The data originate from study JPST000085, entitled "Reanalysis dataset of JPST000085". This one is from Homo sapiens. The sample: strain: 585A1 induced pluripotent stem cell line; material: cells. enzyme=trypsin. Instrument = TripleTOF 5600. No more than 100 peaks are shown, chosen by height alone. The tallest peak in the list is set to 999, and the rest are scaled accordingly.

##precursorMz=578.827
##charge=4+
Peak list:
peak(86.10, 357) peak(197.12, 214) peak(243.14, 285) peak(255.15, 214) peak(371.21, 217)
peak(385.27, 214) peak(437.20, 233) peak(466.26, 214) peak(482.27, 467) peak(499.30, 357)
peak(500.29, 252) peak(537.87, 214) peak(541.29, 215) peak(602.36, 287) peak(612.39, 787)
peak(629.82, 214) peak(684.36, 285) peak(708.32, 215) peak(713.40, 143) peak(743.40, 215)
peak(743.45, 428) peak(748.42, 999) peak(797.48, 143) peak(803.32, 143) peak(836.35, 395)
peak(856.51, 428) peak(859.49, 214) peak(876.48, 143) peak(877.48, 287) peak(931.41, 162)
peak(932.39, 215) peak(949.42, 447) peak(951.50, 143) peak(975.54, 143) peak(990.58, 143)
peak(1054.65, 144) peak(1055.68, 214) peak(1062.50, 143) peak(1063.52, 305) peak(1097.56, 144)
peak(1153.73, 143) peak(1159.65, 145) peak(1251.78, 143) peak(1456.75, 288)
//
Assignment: LKEDGDYQLPVVVLMLNLPR
Match confidence: 0.90
Share of listed intensity explained: 34%; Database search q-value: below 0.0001; Species: Homo sapiens
Fragment matches:
y(4) 499.30
y(5) 612.39
y(7) 856.51
y(9) 1054.65
y(10) 1153.73
b(8) 949.42
b(9) 1062.50
b(11) 2+ 629.82
b(13) 1456.75
y(2)-NH3 255.15
y(4)-NH3 482.27
b(8)-H2O 931.41
b(8)-NH3 932.39